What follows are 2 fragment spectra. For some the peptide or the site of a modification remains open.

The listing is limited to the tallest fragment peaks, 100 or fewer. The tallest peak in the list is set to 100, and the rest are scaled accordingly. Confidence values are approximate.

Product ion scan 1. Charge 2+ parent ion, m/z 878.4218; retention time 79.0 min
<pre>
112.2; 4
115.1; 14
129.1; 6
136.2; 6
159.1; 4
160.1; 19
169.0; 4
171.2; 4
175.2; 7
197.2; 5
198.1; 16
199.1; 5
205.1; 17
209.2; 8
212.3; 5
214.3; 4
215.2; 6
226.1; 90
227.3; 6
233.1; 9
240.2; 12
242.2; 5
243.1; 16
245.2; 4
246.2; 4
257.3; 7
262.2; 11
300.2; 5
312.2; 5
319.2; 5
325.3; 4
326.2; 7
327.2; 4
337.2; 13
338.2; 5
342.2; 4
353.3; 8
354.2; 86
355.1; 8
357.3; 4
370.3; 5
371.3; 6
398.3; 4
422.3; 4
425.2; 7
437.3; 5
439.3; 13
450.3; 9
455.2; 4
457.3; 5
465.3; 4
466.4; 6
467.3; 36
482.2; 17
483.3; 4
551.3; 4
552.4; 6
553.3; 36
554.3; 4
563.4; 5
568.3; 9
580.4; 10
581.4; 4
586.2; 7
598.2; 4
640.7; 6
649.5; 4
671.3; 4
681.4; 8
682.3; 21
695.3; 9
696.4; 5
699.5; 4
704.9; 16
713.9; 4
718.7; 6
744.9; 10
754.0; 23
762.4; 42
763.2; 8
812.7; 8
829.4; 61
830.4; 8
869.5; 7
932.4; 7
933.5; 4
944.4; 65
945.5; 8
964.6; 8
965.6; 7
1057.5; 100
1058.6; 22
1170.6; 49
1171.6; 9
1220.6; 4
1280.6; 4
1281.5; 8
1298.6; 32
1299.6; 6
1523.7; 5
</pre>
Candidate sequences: {"MTPQQILDFEAGYSR": "50%", "MTPQQLLDFEAGYSR": "50%"}
These differ only by I and L, which have the same mass.
Fragment assignments (top candidate): y1 (175.2), y2 (262.2), y3 (425.2), y4 (482.2), y5 (553.3), y7 (829.4), y8 (944.4), y9 (1057.5), y10 (1170.6), y11 (1298.6), y12++ (713.9), y13 (1523.7), y13++ (762.4), b2 (233.1), b5 (586.2), b6 (699.5), y2-NH3 (245.2), y4-NH3 (465.3), y11-H2O (1280.6), y12-H2O++ (704.9), b2-H2O (215.2), b3-H2O (312.2), b5-H2O (568.3), b6-H2O (681.4), a2 (205.1), a6 (671.3), y6 or b6-NH3 (682.3), precursor-H2O++ (869.5), imm Y (136.2), y4 isotope (483.3), y5 isotope (554.3), y7 isotope (830.4), y8 isotope (945.5), y9 isotope (1058.6), y10 isotope (1171.6), y11 isotope (1299.6)

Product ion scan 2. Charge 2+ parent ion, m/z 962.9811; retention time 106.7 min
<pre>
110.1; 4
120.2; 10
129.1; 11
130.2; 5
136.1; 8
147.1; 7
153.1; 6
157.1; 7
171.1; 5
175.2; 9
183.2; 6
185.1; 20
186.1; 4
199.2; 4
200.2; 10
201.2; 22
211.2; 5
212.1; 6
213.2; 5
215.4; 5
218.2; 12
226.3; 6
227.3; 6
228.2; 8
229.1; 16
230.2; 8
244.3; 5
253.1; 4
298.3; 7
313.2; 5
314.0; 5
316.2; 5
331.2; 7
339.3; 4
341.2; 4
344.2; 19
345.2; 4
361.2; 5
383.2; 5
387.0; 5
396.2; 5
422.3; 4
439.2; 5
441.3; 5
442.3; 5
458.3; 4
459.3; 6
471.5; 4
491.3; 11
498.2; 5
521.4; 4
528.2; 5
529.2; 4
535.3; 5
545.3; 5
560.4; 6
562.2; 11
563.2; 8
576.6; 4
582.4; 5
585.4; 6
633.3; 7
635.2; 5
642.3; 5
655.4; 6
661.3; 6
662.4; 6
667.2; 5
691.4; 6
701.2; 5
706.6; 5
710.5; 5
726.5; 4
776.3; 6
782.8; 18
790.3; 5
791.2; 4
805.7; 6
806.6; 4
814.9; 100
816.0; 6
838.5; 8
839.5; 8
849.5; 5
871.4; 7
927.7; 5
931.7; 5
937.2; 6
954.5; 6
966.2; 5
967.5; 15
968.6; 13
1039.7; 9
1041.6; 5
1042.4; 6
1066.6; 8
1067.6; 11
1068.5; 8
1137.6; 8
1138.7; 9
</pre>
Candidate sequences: {"LAIPMDM(+15.99)AVEFMTQIAK": "60%", "LAIPM(+15.99)DMAVEFMTQIAK": "40%"}
The doubt is over which residue is modified.
Fragment assignments (top candidate): y1 (147.1), y2 (218.2), y3 (331.2), y4 (459.3), y5 (560.4), y6 (691.4), y7 (838.5), y8 (967.5), y9 (1066.6), y10 (1137.6), y14++ (814.9), b2 (185.1), b3 (298.3), y1-H2O (129.1), y2-H2O (200.2), y2-NH3 (201.2), y3-H2O (313.2), y4-H2O (441.3), a2 (157.1), a5 (498.2), imm F (120.2)

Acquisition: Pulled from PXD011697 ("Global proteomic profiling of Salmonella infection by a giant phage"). Experimental condition: organism: Salmonella enterica serovar Typhimurium; material: cells; medium: M9CA medium with glucose. Proteins were digested with trypsin. The instrument used was Orbitrap Fusion Lumos. Fragment tolerance: 0.5 m/z.